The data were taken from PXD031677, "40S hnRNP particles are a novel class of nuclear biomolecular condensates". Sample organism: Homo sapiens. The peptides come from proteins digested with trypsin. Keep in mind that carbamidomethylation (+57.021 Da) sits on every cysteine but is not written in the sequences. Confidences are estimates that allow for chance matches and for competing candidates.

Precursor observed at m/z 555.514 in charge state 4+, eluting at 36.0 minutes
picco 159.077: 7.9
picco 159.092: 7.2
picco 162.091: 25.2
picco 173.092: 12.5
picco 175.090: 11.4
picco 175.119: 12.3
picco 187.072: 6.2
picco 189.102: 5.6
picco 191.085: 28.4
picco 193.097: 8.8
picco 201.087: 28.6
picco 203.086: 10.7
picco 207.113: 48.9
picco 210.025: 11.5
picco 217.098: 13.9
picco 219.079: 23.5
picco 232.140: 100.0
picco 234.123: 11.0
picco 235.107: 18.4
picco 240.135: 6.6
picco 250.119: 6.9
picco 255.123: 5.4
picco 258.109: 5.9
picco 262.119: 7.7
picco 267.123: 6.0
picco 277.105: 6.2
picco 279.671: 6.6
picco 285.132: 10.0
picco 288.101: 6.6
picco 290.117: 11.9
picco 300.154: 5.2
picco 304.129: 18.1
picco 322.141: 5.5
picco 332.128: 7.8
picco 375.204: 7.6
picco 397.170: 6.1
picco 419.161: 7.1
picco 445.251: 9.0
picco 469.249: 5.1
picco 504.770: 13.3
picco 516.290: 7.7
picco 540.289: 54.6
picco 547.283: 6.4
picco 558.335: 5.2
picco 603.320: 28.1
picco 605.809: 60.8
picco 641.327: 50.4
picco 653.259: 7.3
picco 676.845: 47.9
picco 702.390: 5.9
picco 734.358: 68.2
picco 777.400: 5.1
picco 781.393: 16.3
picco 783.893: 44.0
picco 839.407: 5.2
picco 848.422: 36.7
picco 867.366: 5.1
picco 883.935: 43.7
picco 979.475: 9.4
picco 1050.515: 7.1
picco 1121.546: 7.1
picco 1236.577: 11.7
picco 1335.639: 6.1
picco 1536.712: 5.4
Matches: {"FSSMAEVDAAMAARPHSIDGR": "99%"}
PTMs: none
Elemental formula: C92H147N29O31S2
Bond coverage: 16 of 20
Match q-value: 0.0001
Protein's organism: Homo sapiens
Measured neutral mass: 2218.027 Da
Termini: one end was not made by the enzyme
Order not shown by the fragments: F1-S2, P15-H16, S17-D19
Assigned peaks:
picco 159.077: 7.9 internal DA-CO
picco 159.092: 7.2 n/a
picco 162.091: 25.2 n/a
picco 173.092: 12.5 internal AE-CO
picco 175.090: 11.4 internal MA-CO
picco 175.119: 12.3 y(1)+
picco 187.072: 6.2 internal DA
picco 189.102: 5.6 n/a
picco 191.085: 28.4 internal SM-CO
picco 193.097: 8.8 n/a
picco 201.087: 28.6 internal AE
picco 203.086: 10.7 internal MA
picco 207.113: 48.9 a(2)+
picco 210.025: 11.5 n/a
picco 217.098: 13.9 b(2)-H2O+
picco 219.079: 23.5 internal SM
picco 232.140: 100.0 y(2)+
picco 234.123: 11.0 n/a
picco 235.107: 18.4 b(2)+
picco 240.135: 6.6 n/a
picco 250.119: 6.9 n/a
picco 255.123: 5.4 n/a
picco 258.109: 5.9 internal DAA
picco 262.119: 7.7 n/a
picco 267.123: 6.0 n/a
picco 277.105: 6.2 n/a
picco 279.671: 6.6 n/a
picco 285.132: 10.0 n/a
picco 288.101: 6.6 n/a
picco 290.117: 11.9 internal SMA
picco 300.154: 5.2 internal AEV
picco 304.129: 18.1 b(3)-H2O+
picco 322.141: 5.5 b(3)+
picco 332.128: 7.8 internal MAE
picco 375.204: 7.6 n/a
picco 397.170: 6.1 n/a
picco 419.161: 7.1 internal SMAE
picco 445.251: 9.0 n/a
picco 469.249: 5.1 y(8)++
picco 504.770: 13.3 y(9)++
picco 516.290: 7.7 n/a
picco 540.289: 54.6 y(10)++
picco 547.283: 6.4 y(5)+
picco 558.335: 5.2 n/a
picco 603.320: 28.1 n/a
picco 605.809: 60.8 y(11)++
picco 641.327: 50.4 y(12)++
picco 653.259: 7.3 b(6)+
picco 676.845: 47.9 y(13)++
picco 702.390: 5.9 n/a
picco 734.358: 68.2 y(14)++
picco 777.400: 5.1 n/a
picco 781.393: 16.3 y(7)+
picco 783.893: 44.0 y(15)++
picco 839.407: 5.2 y(16)-H2O++
picco 848.422: 36.7 y(16)++
picco 867.366: 5.1 n/a
picco 883.935: 43.7 y(17)++
picco 979.475: 9.4 n/a
picco 1050.515: 7.1 n/a
picco 1121.546: 7.1 n/a
picco 1236.577: 11.7 n/a
picco 1335.639: 6.1 n/a
picco 1536.712: 5.4 n/a